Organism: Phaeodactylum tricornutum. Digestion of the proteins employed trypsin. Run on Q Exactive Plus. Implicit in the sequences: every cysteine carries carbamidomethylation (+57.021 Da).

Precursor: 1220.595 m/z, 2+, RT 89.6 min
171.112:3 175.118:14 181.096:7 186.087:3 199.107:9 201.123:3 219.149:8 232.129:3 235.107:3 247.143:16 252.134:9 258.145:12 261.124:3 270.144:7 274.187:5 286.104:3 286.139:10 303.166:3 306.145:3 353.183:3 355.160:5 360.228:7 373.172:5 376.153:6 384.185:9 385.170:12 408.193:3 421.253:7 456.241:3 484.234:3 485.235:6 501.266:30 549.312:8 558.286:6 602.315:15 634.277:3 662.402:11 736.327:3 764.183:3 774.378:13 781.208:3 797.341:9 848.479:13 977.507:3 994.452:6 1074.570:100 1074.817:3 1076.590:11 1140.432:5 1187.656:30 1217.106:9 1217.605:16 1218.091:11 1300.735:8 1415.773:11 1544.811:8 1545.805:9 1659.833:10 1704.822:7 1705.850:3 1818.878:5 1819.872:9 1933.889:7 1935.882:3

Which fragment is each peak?
y1 +R (175.12) | y2 +V (274.19) | y3 +F (421.25) | y4 +Q (549.31) | y5 +L (662.40) | y6 +W (848.48) | y7 +E (977.51) | y8 +P (1074.57) | y9 +L (1187.66) | y10 +I (1300.74) | y11 +D (1415.77) | y12 +E (1544.81) | y13 +C (1704.82) | y14 +N (1818.88) | y15 +D (1933.89) | b2 +VF (247.14) | b3 +I (360.23) | b6 +M[Oxidation]DN (736.33) | b9 +CED (1140.43) | b5-CH4SO (558.29) | a2 (219.15) | int. IM[Oxidation] (261.12) | int. IM[Oxidation]D (376.15) | int. FIM[Oxidation] (408.19) | y12+i (1545.81) | y14+i (1819.87)

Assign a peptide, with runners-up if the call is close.
VFIM[Oxidation]DNCEDILPEWLQFVR (0.90)